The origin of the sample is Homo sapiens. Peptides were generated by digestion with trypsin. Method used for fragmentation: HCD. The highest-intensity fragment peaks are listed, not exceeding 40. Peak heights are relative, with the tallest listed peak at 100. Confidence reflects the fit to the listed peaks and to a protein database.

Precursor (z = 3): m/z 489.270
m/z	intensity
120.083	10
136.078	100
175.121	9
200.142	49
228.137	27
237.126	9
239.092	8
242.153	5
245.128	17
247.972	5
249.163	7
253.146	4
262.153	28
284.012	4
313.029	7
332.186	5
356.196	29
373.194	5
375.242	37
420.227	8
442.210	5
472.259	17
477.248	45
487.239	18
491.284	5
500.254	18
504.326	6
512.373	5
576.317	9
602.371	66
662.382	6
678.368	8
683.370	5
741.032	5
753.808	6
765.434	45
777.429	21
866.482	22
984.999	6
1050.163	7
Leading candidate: NLQMLTYLNISR (low); NLQMLTYLNLSR (low)
Matched peaks, taking the likeliest candidate: 175.121 [y1], 262.153 [y2], 375.242 [y3], 602.371 [y5], 765.434 [y6], 866.482 [y7], 228.137 [b2], 356.196 [b3], 487.239 [b4], 245.128 [y2-17], 472.259 [y4-17], 200.142 [a2], 242.153 [int(LQ)], 373.194 [int(LQM)], 136.078 [immonium Y]